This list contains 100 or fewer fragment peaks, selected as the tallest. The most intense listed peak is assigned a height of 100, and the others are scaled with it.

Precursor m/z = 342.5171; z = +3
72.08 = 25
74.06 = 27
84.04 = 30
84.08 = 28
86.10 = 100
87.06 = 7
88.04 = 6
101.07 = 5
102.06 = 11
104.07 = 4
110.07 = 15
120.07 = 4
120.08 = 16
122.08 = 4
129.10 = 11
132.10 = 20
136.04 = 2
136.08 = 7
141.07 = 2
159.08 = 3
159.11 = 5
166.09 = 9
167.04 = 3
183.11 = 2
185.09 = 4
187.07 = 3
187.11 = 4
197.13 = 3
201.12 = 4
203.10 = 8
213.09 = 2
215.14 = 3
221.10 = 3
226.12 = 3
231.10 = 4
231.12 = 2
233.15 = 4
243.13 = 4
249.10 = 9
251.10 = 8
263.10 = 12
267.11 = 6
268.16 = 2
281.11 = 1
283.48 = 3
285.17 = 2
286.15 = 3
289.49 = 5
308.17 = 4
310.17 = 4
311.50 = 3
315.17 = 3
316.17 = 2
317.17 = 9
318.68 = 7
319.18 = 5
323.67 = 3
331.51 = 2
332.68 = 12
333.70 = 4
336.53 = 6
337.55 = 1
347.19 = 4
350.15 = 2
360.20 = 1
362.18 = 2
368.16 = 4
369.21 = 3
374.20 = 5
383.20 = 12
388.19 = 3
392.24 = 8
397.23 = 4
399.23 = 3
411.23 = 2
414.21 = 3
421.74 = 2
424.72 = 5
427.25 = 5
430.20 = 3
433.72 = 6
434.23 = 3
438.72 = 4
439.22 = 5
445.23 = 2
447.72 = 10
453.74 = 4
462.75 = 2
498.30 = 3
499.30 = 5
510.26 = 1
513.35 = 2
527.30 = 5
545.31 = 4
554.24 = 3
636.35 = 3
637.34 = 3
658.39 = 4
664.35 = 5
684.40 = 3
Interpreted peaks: 132.10 y1 +L; 545.31 y4 +RQE; 658.39 y5 +I; 462.75 y7++ +EH; 231.10 b2 +TE; 368.16 b3 +H; 637.34 b5 +IR; 319.18 b5++; 383.20 b6++ +Q; 447.72 b7++ +E; 243.13 y2-H2O; 527.30 y4-H2O; 453.74 y7-H2O++; 213.09 b2-H2O; 350.15 b3-H2O; 310.17 b5-H2O++; 374.20 b6-H2O++; 438.72 b7-H2O++; 439.22 b7-NH3++; 74.06 a1; 203.10 a2; 84.04 immonium E-H2O; 86.10 immonium L/I; 101.07 immonium Q; 102.06 immonium E; 110.07 immonium H
Proposed peptide: TEHIRQEL [99%]
PTMs: none
Theoretical neutral mass: 1024.5302 Da
Mass error: -0.7 ppm
Share of listed intensity explained: 45%
From protein: Talin-1 (TLN1, Q9Y490)
Taxon: Homo sapiens
Measured neutral mass: 1024.529 Da
Stretches of unproven order: none

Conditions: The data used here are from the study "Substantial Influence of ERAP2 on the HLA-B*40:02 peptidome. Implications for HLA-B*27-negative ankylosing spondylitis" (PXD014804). Species of origin: Homo sapiens. Experimental condition: strain: HMy2.C1R transfected with HLA-B*40:02; material: B lymphoblastoid cells; extract: HLA class I-bound peptides (W6/32 immunoaffinity, acid elution). The peptides were analyzed without enzymatic digestion. Run on Q Exactive, fragmented with HCD.